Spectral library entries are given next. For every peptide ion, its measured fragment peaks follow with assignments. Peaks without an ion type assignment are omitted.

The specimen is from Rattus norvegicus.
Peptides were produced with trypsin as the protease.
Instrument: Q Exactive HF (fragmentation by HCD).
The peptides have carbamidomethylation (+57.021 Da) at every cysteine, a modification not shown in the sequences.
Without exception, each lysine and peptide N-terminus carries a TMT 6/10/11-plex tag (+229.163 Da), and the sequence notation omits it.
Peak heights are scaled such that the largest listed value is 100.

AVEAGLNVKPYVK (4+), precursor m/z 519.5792
• [102.055 6] immonium E
• [136.076 15] immonium Y
• [228.134 5] LN internal
• [230.171 80] whole tag
• [233.129 11] PY-CO internal
• [261.124 9] PY internal
• [301.212 5] b1
• [368.234 11] y4++
• [376.276 42] y1
• [400.278 10] b2
• [457.336 6] y2-H2O
• [475.346 28] y2
• [529.319 30] b3
• [546.864 34] y5++
• [571.377 26] NVK internal
• [582.347 7] b4-H2O
• [596.399 12] y6++
• [600.357 17] b4
• [638.407 19] y3
• [644.901 16] y7-NH3++
• [653.420 28] y7++
• [657.378 100] b5
• [670.921 19] b9++
• [735.461 85] y4
• [742.464 5] a6
• [770.464 18] b6
• [884.506 17] b7
Confidence: confident

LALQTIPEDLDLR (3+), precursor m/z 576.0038
• [101.072 14] immonium Q
• [102.055 9] immonium E
• [175.119 12] y1
• [199.109 6] PE-CO internal
• [227.103 6] PE internal
• [230.171 20] whole tag
• [288.203 65] y2
• [342.130 9] PED internal
• [343.252 5] b1
• [414.292 24] b2
• [429.221 9] y7++
• [516.315 10] y4
• [527.377 40] b3
• [570.238 11] PEDLD internal
• [631.345 13] y5
• [638.406 7] b4-NH3
• [655.437 37] b4
• [728.483 6] a5
• [738.474 43] b5-H2O
• [756.484 43] b5
• [760.379 9] y6
• [851.559 4] b6-H2O
• [857.438 100] y7
Confidence: confident

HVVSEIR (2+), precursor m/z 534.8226
• [110.072 37] immonium H
• [112.088 12] immonium R-NH3
• [158.092 15] y1-NH3
• [175.119 84] y1
• [217.083 14] SE internal
• [230.171 61] whole tag
• [271.177 8] y2-NH3
• [288.203 100] y2
• [339.236 8] a1
• [367.230 29] b1
• [382.217 5] b5-H2O++
• [391.225 6] b5++
• [466.299 19] b2
• [525.815 6] prec-H2O++
• [565.368 16] b3
• [603.352 9] y5
• [652.403 12] b4
• [702.416 20] y6
• [753.450 11] a5
• [763.437 10] b5-H2O
• [781.443 52] b5
• [894.520 10] b6
Confidence: confident